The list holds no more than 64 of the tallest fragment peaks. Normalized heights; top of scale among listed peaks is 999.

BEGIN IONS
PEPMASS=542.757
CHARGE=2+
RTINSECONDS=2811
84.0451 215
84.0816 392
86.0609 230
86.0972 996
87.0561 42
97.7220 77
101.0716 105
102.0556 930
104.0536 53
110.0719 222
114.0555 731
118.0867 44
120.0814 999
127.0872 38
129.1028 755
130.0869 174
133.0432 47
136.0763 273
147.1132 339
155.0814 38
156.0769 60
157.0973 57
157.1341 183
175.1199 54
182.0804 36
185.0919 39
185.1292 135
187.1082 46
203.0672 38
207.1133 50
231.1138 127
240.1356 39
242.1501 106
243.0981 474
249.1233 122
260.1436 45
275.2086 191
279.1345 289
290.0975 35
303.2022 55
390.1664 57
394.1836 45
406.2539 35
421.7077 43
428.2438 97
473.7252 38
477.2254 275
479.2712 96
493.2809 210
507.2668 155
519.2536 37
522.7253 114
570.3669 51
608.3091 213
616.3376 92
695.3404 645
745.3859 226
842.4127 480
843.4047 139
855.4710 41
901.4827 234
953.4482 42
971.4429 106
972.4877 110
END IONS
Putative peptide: (ac)-AEFSDSMKK
Posterior probability: 99%
Close rivals: n/a
Mods: acetylation on the N-terminus; Chemical formula: C46H73N11O17S; Monoisotopic mass: 1083.4907 Da; Explained intensity: 61%; Protein: Endophilin-B1 (NEMVEDRAFT_v1g169360, A7SDK8); Organism: Nematostella vectensis; Precursor neutral mass: 1083.499 Da; Stretches of unproven order: none
Peaks accounted for: 120.0814 immonium F; 102.0556 immonium E; 129.1028 y1-H2O; 114.0555 b1; 695.3404 y6; 842.4127 y7; 243.0981 b2; 84.0816 immonium K-NH3; 147.1132 y1; 477.2254 y8-H2O++; 86.0609 a1; 84.0451 immonium E-H2O; 608.3091 y5; 493.2809 y4; 275.2086 y2; 130.0869 y1-NH3; 390.1664 b3; 104.0536 immonium M; 260.1436 int. MK; 421.7077 y7++; 953.4482 y8-H2O; 203.0672 int. SD; 290.0975 int. SDS; 406.2539 y3

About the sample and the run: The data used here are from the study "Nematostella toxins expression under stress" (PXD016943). Sample origin: Nematostella vectensis. Conditions of this sample: material: whole polyps (3 females pooled); strain: North Carolina population; treatment: control (20 °C, normal conditions). Enzyme used for proteolysis: trypsin. Fragmentation by HCD; spectra measured on Q Exactive.